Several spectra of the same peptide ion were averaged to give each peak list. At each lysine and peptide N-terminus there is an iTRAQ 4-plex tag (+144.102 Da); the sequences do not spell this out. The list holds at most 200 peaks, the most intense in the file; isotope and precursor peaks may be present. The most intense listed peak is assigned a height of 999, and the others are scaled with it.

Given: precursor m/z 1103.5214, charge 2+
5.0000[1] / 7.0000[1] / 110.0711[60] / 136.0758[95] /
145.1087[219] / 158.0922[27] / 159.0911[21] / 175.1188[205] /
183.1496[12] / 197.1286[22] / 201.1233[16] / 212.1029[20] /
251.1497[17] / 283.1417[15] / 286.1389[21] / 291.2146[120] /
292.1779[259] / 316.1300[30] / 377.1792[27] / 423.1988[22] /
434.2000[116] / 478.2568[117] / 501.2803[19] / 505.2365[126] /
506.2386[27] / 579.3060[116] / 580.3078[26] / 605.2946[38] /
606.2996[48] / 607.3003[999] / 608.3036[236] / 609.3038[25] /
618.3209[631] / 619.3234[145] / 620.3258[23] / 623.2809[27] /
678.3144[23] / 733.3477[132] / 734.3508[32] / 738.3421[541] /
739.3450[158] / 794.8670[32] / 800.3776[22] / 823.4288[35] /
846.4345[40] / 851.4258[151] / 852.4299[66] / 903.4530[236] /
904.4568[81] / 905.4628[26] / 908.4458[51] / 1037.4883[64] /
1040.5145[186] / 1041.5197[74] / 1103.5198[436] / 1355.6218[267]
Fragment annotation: y(1) at 175.12, y(3) at 377.18, y(4) at 434.20, y(5) at 505.24, y(6) at 618.32, y(7) at 733.35, y(8) at 846.43, y(9) at 903.45, y(10) at 1040.51, y(13) at 1355.62, y(13)^2+ at 678.31, y(15)^2+ at 800.38, b(1) at 292.18, b(2) at 478.26, b(3) at 607.30, b(4) at 738.34, b(5) at 851.43, b(6) at 908.45, b(7) at 1037.49, b(12)^2+ at 794.87, y(1)-NH3 at 158.09, a(3) at 579.31, a(5) at 823.43, precursor^2+ at 1103.52, internal-GID at 286.14, internal-WE at 316.13, internal-HGID at 423.20, Imm-H at 110.07, Imm-W at 159.09, whole tag at 145.11, y(5) M+1 at 506.24, a(3) M+1 at 580.31, b(3) M+1 at 608.30, b(3) M+2 at 609.30, y(6) M+1 at 619.32, y(6) M+2 at 620.33, y(7) M+1 at 734.35, b(4) M+1 at 739.35, b(5) M+1 at 852.43, y(9) M+1 at 904.46, y(9) M+2 at 905.46, y(10) M+1 at 1041.52
Matches:
1. FWEMIGEEHGIDLAGSDR 0.99
Mods: only the fixed ones
Molecular formula: C94[13C]3H144N25[15N]O31S
Matched intensity: 93%
Cleavages seen: 16 of 17
Order not shown by the fragments: S16-D17

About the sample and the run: The specimen is from Plasmodium falciparum. The method of fragmentation was HCD.